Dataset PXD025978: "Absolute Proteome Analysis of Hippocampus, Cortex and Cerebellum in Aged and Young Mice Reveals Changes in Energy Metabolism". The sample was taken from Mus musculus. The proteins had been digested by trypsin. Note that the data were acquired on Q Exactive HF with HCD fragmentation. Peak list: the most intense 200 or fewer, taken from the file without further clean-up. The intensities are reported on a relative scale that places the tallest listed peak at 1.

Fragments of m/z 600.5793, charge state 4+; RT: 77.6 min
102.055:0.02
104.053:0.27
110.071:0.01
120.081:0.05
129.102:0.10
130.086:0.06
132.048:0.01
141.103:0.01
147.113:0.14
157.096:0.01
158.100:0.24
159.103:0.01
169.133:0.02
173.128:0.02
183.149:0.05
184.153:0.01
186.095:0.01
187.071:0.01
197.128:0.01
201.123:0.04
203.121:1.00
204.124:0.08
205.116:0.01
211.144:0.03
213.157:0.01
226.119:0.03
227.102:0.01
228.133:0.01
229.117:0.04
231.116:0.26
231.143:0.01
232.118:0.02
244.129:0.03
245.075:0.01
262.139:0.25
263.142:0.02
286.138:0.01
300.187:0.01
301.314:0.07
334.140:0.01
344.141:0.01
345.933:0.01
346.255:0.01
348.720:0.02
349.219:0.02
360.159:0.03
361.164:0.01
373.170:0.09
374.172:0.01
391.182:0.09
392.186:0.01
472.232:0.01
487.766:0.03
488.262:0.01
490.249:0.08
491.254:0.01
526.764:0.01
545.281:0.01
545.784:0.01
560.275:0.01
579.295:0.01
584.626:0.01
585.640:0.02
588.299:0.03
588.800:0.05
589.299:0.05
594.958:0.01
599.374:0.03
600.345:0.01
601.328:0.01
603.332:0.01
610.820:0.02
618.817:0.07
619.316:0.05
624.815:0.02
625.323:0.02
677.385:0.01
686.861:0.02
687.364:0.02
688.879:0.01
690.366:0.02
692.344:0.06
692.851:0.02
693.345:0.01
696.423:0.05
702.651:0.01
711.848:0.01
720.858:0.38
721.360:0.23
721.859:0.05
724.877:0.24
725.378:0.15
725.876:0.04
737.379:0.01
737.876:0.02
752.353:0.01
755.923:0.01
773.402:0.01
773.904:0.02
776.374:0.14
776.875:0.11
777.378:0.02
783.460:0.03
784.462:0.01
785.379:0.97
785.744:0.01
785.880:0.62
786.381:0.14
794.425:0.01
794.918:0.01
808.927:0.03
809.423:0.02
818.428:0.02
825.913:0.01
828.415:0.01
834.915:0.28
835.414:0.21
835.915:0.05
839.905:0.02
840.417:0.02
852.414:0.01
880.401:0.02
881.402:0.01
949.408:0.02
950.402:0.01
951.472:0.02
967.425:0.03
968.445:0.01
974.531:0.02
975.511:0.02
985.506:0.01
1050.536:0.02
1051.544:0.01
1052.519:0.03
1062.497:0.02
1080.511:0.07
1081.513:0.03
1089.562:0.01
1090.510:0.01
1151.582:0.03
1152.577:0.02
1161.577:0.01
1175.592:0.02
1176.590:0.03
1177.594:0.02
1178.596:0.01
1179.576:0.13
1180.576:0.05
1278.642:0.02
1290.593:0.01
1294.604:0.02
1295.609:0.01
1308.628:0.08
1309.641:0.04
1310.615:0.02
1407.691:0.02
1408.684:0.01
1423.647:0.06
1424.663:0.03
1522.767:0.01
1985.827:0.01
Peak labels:
- 724.877: b12^2
- 725.378: b12^2+i
- 147.113: y1
- 129.102: y1-18
- 130.086: y1-17
- 696.423: y6
- 725.876: b12^2+2i
- 201.123: b2
- 783.460: y7
- 808.927: b14^2
- 809.423: b14^2+i
- 173.128: a2
- 102.055: immonium E
- 773.904: b13^2+i
- 348.720: y6^2
- 610.820: b10^2
- 773.402: b13^2
- 784.462: y7+i
Matches:
- SLSEQRRYSLIDPASPPELLK - very likely, 90%
PTMs: none
Chemical formula: C106H175N29O34
Calculated monoisotopic mass: 2398.2856 Da
Mass error: +1.0 ppm
Matched intensity: 11%
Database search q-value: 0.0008
Observed mass: 2398.288 Da
Apparently also in the isolation window: MVEGFFDRGASIVEDK [z=3] - b2 231.116, y2 262.139, b3 360.159, y3 391.182, y4 490.249, y5 603.332, y6 690.366, y8 818.428, y9 974.531, b12 1310.615